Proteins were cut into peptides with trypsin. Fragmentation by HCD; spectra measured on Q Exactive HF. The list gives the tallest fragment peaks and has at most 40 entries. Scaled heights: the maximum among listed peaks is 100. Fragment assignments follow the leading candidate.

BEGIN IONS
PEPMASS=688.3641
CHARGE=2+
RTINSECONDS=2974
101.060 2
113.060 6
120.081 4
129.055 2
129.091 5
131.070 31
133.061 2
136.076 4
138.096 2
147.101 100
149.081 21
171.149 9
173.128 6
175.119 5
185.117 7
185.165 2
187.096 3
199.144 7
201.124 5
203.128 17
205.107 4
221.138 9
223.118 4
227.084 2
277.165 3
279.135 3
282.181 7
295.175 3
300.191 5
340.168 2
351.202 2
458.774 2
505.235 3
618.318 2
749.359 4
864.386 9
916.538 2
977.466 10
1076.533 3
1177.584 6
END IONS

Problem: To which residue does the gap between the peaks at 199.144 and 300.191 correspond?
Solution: Between the peaks lies a gap of 101.047, matching threonine (T), for which the residue mass is 101.048.

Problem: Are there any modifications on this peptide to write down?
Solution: No, nothing to report.

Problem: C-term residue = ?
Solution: Arginine, i.e. R.

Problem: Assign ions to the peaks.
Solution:
- y_1 +R, 175.119
- y_4 +TND, 505.235
- y_5 +I, 618.318
- y_6 +M, 749.359
- y_7 +D, 864.386
- y_8 +I, 977.466
- y_9 +V, 1076.533
- y_10 +T, 1177.584
- b_2 +VV, 199.144
- b_3 +T, 300.191
- b_3-18, 282.181
- a_2, 171.149

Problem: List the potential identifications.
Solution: VVTVIDMITNDR - 99%